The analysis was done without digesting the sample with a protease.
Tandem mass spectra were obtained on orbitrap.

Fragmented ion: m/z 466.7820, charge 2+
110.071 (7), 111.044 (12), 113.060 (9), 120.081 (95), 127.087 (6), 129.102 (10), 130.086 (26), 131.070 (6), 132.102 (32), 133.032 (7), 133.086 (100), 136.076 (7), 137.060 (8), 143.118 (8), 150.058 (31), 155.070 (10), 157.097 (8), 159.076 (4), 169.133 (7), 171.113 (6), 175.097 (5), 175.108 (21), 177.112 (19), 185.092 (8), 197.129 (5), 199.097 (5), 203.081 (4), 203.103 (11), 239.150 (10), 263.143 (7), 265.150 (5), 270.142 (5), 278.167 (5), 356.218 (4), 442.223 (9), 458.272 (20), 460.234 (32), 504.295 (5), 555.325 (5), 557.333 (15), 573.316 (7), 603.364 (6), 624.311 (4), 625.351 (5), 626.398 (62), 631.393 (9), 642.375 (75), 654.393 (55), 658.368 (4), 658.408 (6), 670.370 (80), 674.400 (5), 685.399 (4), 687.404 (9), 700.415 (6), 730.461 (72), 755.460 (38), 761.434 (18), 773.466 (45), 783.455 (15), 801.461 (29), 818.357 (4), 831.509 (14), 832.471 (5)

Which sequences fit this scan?
1. TTVRPVFL - very strong

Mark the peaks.
120.08 imm(F); 132.10 y1; 175.11 a2; 185.09 b2-H2O; 203.10 b2; 278.17 b5 2+; 458.27 b4; 555.33 b5; 626.40 a6; 631.39 y5; 654.39 b6; 730.46 y6; 773.47 a7; 783.46 b7-H2O; 801.46 b7; 831.51 y7

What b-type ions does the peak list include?
b2, b4, b5, b6 and b7.

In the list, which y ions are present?
y1, y5, y6 and y7.

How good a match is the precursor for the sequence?
m/z (calc) = 466.7818; error = +0.4 ppm.

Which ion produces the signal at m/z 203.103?
The peak at m/z 203.103 belongs to b2, i.e. the first 2 residues (TT), charge 1+.